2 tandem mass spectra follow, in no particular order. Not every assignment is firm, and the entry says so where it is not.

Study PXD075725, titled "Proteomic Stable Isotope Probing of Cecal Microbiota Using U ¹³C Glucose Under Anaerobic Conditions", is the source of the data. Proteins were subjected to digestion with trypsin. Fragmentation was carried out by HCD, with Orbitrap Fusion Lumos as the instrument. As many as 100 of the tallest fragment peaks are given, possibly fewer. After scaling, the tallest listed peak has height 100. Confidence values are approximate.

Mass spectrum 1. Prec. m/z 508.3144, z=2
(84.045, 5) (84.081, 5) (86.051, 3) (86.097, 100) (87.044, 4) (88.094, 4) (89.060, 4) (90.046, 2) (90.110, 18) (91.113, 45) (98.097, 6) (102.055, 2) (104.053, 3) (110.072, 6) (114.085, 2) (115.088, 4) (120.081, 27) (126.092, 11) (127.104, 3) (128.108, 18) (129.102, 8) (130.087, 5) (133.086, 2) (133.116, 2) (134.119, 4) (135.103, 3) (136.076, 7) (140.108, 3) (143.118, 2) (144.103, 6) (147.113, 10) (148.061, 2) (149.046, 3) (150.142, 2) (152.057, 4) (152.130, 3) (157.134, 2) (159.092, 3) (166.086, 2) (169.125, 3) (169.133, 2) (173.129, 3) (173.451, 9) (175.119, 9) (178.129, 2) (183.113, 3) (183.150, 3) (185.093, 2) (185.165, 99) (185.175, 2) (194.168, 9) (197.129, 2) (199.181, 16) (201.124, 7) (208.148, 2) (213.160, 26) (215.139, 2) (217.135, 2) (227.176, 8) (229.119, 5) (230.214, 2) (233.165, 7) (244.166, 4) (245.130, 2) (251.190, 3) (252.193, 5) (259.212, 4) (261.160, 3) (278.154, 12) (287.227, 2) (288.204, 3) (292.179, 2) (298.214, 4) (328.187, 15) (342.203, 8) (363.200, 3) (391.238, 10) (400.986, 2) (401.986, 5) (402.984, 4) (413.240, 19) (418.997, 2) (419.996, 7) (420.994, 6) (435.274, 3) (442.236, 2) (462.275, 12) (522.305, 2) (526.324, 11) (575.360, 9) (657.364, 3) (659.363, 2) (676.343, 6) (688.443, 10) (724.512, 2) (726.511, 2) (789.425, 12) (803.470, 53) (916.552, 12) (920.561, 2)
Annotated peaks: 84.081 imm. K-NH3, 86.097 imm. L/I, 104.053 imm. M, 129.102 y1-H2O+, 130.087 y1-NH3+, 147.113 y1+, 185.165 a2+, 199.181 LI-CO internal, 201.124 LD-CO internal, 213.160 b2+, 217.135 LM-CO internal, 227.176 LI internal, 229.119 LD internal, 245.130 LM internal, 278.154 y2+, 298.214 LIA internal, 328.187 b3+, 342.203 LDL internal, 391.238 y3+, 413.240 DLIA internal, 462.275 y4+, 575.360 y5+, 688.443 y6+, 803.470 y7+, 916.552 y8+
Best match: VLDLIALMK
Confidence: 0.75
Runners-up: -
Precursor neutral mass: 1014.614 Da

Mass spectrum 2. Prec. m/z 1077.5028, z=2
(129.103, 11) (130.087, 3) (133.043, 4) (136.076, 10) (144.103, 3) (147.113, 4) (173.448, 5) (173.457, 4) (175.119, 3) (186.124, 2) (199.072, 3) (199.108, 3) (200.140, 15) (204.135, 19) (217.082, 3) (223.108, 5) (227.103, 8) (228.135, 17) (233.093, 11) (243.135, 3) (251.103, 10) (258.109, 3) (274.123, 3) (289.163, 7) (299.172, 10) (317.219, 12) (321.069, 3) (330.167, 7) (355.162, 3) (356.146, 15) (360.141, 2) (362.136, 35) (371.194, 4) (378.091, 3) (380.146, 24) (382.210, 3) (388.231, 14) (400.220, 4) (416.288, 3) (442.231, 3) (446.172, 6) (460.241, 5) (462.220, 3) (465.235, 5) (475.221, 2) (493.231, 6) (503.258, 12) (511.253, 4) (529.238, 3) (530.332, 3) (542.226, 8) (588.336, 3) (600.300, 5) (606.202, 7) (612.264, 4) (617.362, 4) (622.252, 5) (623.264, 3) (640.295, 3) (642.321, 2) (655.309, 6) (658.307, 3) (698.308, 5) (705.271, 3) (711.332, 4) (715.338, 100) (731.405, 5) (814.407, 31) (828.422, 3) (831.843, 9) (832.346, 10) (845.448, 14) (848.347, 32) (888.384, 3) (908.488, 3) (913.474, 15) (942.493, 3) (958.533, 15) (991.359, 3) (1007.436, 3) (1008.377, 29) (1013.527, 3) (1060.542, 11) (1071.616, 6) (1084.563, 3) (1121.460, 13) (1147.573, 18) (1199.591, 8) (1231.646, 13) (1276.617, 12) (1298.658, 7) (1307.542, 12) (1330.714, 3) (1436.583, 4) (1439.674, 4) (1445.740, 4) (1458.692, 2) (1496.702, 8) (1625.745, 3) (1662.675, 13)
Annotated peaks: 136.076 imm. Y, 175.119 y1+, 289.163 y3+, 299.172 LAN internal, 362.136 YES-H2O internal, 380.146 YES internal, 382.210 b4-H2O+, 388.231 y4+, 400.220 b4+, 503.258 y5+, 511.253 b5-H2O+, 640.295 b6-H2O+, 658.307 b6+, 698.308 b7-NH3+, 711.332 y13-H2O++, 814.407 y8+, 913.474 y9+, 1007.436 b9+, 1060.542 y10+, 1147.573 y11+, 1276.617 y12+, 1439.674 b13+, 1496.702 y14+, 1625.745 y15+
Best match: TLANEEGYESFVVPDDVGGR
Confidence: 0.75
Runners-up: -
Precursor neutral mass: 2152.991 Da